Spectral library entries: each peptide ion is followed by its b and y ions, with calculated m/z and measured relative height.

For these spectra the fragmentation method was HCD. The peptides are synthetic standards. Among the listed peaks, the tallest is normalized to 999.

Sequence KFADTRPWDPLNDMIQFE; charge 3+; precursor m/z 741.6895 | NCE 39
148.060 → 809 "y1"
276.171 → 80 "b2"
295.129 → 999 "y2"
347.208 → 50 "b3"
423.187 → 100 "y3"
462.235 → 180 "b4"
536.271 → 30 "y4"
559.275 → 320 "b9++"
607.801 → 170 "b10++"
664.343 → 220 "b11++"
719.383 → 140 "b6"
721.365 → 110 "b12++"
778.878 → 809 "b13++"
816.436 → 20 "b7"
830.893 → 20 "y13++"
844.398 → 140 "b14++"
1002.516 → 50 "b8"
1117.542 → 569 "b9"
1327.679 → 30 "b11"

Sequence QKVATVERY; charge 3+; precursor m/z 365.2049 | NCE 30
182.081 → 40 "y1"
257.161 → 20 "b2"
283.650 → 40 "y4++"
338.182 → 210 "y2"
356.229 → 40 "b3"
427.266 → 20 "b4"
467.225 → 999 "y3"
528.314 → 20 "b5"
566.293 → 509 "y4"
667.341 → 180 "y5"
738.378 → 150 "y6"
837.446 → 80 "y7"

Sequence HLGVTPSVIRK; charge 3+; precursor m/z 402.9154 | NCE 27
147.113 → 160 "y1"
208.653 → 20 "y3++"
251.150 → 480 "b2"
254.648 → 40 "b5++"
258.187 → 50 "y4++"
303.174 → 20 "b6++"
303.214 → 80 "y2"
308.172 → 200 "b3"
350.229 → 869 "y6++"
400.753 → 110 "y7++"
407.240 → 979 "b4"
416.298 → 450 "y3"
478.798 → 40 "y9++"
508.288 → 609 "b5"
515.366 → 430 "y4"
535.340 → 30 "y10++"
602.398 → 999 "y5"
692.373 → 110 "b7"
699.451 → 939 "y6"
800.499 → 50 "y7"

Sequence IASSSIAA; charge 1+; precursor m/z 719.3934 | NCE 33
161.092 → 189 "y2"
185.128 → 999 "b2"
272.160 → 698 "b3"
274.176 → 94 "y3"
359.193 → 377 "b4"
446.225 → 773 "b5"
559.309 → 113 "b6"
630.346 → 57 "b7"

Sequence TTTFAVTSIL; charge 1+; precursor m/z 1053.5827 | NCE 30
245.186 → 46 "y2"
332.218 → 34 "y3"
433.266 → 34 "y4"
451.219 → 80 "b4"
522.256 → 574 "b5"
532.334 → 126 "y5"
621.324 → 999 "b6"
722.372 → 494 "b7"
809.404 → 287 "b8"
922.488 → 230 "b9"

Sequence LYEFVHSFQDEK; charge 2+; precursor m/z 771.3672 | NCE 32
147.113 → 220 "y1"
276.155 → 380 "y2"
277.155 → 629 "b2"
391.182 → 150 "y3"
406.197 → 500 "b3"
445.704 → 160 "y7++"
495.238 → 70 "y8++"
519.241 → 120 "y4"
553.266 → 140 "b4"
568.772 → 130 "y9++"
633.293 → 200 "y10++"
633.793 → 40 "b10++"
652.334 → 50 "b5"
666.309 → 240 "y5"
714.825 → 220 "y11++"
753.341 → 709 "y6"
789.393 → 140 "b6"
876.425 → 70 "b7"
890.400 → 999 "y7"
989.469 → 360 "y8"
1023.493 → 30 "b8"
1136.537 → 300 "y9"
1151.552 → 40 "b9"
1265.580 → 300 "y10"
1266.579 → 230 "b10"
1395.622 → 40 "b11"
1428.643 → 40 "y11"

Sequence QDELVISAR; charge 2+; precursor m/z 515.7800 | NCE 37
175.119 → 430 "y1"
244.093 → 170 "b2"
246.156 → 60 "y2"
333.188 → 310 "y3"
373.135 → 90 "b3"
446.272 → 999 "y4"
545.341 → 659 "y5"
658.425 → 280 "y6"
787.467 → 290 "y7"
902.494 → 140 "y8"

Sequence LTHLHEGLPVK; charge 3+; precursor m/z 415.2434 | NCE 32
147.113 → 939 "y1"
172.121 → 50 "y3++"
215.139 → 210 "b2"
246.181 → 210 "y2"
301.674 → 90 "b5++"
343.234 → 999 "y3"
352.198 → 480 "b3"
366.195 → 90 "b6++"
390.224 → 160 "y7++"
394.706 → 549 "b7++"
446.766 → 110 "y8++"
451.248 → 280 "b8++"
456.318 → 80 "y4"
465.282 → 90 "b4"
499.775 → 40 "b9++"
513.340 → 300 "y5"
515.296 → 360 "y9++"
565.819 → 310 "y10++"
602.341 → 70 "b5"
642.382 → 300 "y6"
731.383 → 60 "b6"
779.441 → 569 "y7"
788.405 → 709 "b7"
892.525 → 360 "y8"
901.489 → 310 "b8"

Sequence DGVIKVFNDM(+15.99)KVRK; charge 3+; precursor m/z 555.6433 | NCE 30
147.113 → 421 "y1"
173.056 → 131 "b2"
272.124 → 789 "b3"
303.214 → 79 "y2"
339.210 → 631 "y5++"
385.208 → 131 "b4"
396.723 → 131 "y6++"
402.282 → 184 "y3"
453.745 → 79 "y7++"
527.279 → 289 "y8++"
530.377 → 131 "y4"
576.813 → 473 "y9++"
612.372 → 158 "b6"
640.861 → 815 "y10++"
677.413 → 53 "y5"
697.403 → 999 "y11++"
746.937 → 79 "y12++"
759.440 → 79 "b7"
792.440 → 79 "y6"
873.483 → 53 "b8"
906.483 → 79 "y7"
988.510 → 158 "b9"
1152.619 → 53 "y9"

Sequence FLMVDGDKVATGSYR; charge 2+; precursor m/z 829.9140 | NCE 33
175.119 → 120 "y1"
261.160 → 999 "b2"
338.182 → 30 "y2"
392.200 → 320 "b3"
425.214 → 20 "y3"
441.246 → 30 "y8++"
482.236 → 100 "y4"
491.269 → 30 "b4"
527.270 → 120 "y10++"
583.283 → 160 "y5"
584.783 → 160 "y11++"
606.296 → 50 "b5"
634.318 → 260 "y12++"
654.321 → 460 "y6"
699.838 → 629 "y13++"
753.389 → 310 "y7"
756.380 → 190 "y14++"
778.344 → 40 "b7"
881.484 → 320 "y8"
906.439 → 20 "b8"
996.511 → 80 "y9"
1005.507 → 60 "b9"
1053.532 → 450 "y10"
1076.544 → 20 "b10"
1168.559 → 749 "y11"
1267.628 → 380 "y12"
1398.668 → 310 "y13"

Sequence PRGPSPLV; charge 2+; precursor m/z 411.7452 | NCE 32
118.086 → 160 "y1"
231.170 → 20 "y2"
248.137 → 80 "b5++"
254.161 → 70 "b2"
296.664 → 999 "b6++"
311.183 → 20 "b3"
328.223 → 40 "y3"
353.206 → 30 "b7++"
408.235 → 10 "b4"
495.267 → 799 "b5"
592.320 → 10 "b6"
705.404 → 240 "b7"

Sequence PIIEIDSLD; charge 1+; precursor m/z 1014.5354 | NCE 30
211.144 → 639 "b2"
324.228 → 360 "b3"
453.271 → 999 "b4"
566.355 → 160 "b5"
681.382 → 210 "b6"
768.414 → 130 "b7"
881.498 → 20 "b8"

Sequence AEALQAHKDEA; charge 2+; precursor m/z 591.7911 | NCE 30
201.087 → 999 "b2"
272.124 → 902 "b3"
385.208 → 166 "b4"
456.233 → 278 "y8++"
462.219 → 291 "y4"
482.746 → 222 "b9++"
491.751 → 444 "y9++"
513.267 → 55 "b5"
547.267 → 444 "b10++"
556.273 → 291 "y10++"
599.278 → 319 "y5"
670.315 → 333 "y6"
798.374 → 333 "y7"
911.458 → 208 "y8"
982.495 → 389 "y9"